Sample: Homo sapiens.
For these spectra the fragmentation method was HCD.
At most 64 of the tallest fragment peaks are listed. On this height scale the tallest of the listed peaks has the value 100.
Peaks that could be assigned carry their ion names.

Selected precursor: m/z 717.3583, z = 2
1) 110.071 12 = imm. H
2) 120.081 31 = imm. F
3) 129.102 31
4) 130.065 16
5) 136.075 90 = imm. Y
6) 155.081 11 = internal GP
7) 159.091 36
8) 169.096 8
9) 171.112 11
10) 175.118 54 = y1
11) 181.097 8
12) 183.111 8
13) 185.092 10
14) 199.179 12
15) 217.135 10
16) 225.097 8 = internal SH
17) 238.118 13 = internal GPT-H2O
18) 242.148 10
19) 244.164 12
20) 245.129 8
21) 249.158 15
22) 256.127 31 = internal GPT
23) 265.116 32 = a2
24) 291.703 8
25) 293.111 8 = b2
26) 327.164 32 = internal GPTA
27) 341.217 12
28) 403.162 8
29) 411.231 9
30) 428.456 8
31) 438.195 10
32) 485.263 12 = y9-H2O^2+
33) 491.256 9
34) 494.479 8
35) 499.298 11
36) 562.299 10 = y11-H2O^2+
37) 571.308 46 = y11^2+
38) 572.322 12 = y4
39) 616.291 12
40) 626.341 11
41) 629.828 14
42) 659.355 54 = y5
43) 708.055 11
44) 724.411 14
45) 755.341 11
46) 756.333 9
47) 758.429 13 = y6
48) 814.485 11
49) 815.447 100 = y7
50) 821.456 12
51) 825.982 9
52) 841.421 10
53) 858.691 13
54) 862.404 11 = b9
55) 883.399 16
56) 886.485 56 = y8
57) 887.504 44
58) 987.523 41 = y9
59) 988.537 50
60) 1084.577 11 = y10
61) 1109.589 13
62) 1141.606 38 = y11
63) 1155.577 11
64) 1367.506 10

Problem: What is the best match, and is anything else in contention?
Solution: YEGPTAGVSHFLR
P(correct): 0.99